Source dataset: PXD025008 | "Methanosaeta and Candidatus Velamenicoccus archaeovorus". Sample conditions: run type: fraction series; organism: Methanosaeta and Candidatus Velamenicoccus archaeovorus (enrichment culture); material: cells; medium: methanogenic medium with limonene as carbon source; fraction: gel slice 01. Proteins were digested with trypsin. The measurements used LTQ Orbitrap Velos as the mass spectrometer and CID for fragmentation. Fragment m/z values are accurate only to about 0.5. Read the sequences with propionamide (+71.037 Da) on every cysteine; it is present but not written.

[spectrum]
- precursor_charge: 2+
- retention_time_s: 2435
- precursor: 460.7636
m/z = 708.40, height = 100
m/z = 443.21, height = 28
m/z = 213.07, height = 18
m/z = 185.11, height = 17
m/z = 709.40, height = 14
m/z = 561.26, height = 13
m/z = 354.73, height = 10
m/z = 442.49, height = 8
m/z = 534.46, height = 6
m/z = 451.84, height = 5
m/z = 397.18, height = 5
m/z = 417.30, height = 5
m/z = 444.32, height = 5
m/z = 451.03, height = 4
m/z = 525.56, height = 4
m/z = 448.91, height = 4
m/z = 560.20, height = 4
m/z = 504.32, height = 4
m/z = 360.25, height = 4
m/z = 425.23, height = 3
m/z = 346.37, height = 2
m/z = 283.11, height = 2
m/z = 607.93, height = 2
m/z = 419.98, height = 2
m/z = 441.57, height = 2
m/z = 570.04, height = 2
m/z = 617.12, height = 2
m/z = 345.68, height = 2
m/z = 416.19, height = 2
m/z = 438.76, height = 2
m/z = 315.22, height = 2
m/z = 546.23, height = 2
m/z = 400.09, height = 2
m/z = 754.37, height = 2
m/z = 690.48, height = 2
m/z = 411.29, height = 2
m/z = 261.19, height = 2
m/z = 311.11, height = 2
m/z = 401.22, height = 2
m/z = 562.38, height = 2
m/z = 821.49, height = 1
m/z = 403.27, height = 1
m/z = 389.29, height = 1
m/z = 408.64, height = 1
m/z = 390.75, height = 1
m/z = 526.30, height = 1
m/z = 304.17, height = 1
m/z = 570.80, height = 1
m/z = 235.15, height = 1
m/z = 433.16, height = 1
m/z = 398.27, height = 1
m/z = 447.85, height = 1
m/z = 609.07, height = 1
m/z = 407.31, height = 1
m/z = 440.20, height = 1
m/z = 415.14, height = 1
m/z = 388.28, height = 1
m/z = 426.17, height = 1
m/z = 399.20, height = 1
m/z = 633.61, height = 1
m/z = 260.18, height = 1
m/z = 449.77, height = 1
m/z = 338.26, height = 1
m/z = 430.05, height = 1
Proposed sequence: VIFGSLER
Confidence: 0.99
Modifications: none
Precursor error: -0.1 ppm
Explained intensity: 55%
Cleavages seen: 2 of 7
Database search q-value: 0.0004
Neutral mass: 919.513 Da
Fragment annotation: 561.26 = y5, 708.40 = y6, 354.73 = y6 2+, 213.07 = b2, 360.25 = b3, 185.11 = a2, 451.84 = parent-H2O 2+, 562.38 = y5 13C, 709.40 = y6 13C